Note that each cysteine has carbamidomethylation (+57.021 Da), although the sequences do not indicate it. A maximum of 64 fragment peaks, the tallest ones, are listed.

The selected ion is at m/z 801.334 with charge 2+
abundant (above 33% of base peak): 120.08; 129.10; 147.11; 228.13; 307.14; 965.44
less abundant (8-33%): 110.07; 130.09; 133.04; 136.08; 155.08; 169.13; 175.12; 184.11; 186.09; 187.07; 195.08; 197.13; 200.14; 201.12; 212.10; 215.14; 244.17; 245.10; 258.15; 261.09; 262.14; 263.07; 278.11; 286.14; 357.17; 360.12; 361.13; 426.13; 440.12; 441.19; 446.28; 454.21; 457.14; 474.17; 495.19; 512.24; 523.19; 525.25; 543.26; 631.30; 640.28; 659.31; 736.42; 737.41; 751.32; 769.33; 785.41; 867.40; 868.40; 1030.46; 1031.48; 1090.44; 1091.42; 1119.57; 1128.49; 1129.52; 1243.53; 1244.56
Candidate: NPM(ox)DYPVEDAFCK (99%)
Mods: oxidation on M3
Molecular formula: C69H100N16O24S2
Share of listed intensity explained: 56%
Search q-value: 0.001
Measured neutral mass: 1600.653 Da
Peak labels:
m/z 120.08: immonium F
m/z 129.10: y1-H2O
m/z 130.09: y1-NH3
m/z 133.04: immonium C(cam)
m/z 136.08: immonium Y
m/z 147.11: y1
m/z 169.13: int. PV-CO
m/z 184.11: a2
m/z 187.07: int. DA
m/z 195.08: b2-NH3
m/z 197.13: int. PV
m/z 212.10: b2
m/z 245.10: int. PM(ox)
m/z 263.07: int. M(ox)D
m/z 307.14: y2
m/z 360.12: int. PM(ox)D
m/z 426.13: int. M(ox)DY
m/z 454.21: y3
m/z 457.14: b4-NH3
m/z 474.17: b4
m/z 512.24: int. PVEDA
m/z 523.19: int. PM(ox)DY
m/z 525.25: y4
m/z 640.28: y5
m/z 769.33: y6
m/z 868.40: y7
m/z 965.44: y8
m/z 1128.49: y9
m/z 1243.53: y10

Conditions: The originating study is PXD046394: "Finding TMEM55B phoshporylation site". The sample was taken from Homo sapiens. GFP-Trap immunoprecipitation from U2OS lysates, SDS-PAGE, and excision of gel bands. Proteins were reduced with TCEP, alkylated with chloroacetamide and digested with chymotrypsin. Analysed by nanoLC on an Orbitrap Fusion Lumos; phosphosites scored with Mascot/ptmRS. Experimental condition: strain: U2OS; material: cells; genotype: TMEM55B wild type-GFP expression (adenovirus); extract: GFP pull-down, gel band, chymotrypsin digest. Setup: Orbitrap Fusion Lumos, HCD.